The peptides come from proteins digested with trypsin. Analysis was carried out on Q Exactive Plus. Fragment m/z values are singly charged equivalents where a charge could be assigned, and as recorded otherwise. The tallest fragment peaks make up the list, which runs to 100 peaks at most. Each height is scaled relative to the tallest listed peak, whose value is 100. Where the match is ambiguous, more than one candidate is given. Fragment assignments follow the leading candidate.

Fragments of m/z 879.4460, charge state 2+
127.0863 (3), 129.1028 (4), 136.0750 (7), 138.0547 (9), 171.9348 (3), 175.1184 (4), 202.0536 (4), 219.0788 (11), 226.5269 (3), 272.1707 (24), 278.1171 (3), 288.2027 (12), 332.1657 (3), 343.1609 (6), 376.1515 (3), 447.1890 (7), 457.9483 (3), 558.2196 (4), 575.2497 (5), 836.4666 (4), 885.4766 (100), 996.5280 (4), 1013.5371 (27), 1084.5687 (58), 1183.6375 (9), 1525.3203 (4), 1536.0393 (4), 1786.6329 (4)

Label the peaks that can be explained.
885.48 (y8) | 1084.57 (y10) | 1013.54 (y9) | 288.20 (y2) | 219.08 (b2) | 1183.64 (y11) | 447.19 (b4) | 343.16 (internal DQV) | 575.25 (b5) | 175.12 (y1) | 558.22 (b5-NH3) | 332.17 (b3) | 376.15 (internal M[Oxidation]LD)

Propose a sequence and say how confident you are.
AM[Oxidation]LDQVAQPASQVDLR
Conf.: 99%

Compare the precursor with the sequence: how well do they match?
The calculated m/z comes out at 879.4462, for an error of -0.2 ppm.

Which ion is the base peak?
The identity of the m/z 885.4766 peak is y8: the last 8 residues (PASQVDLR), charge 1+.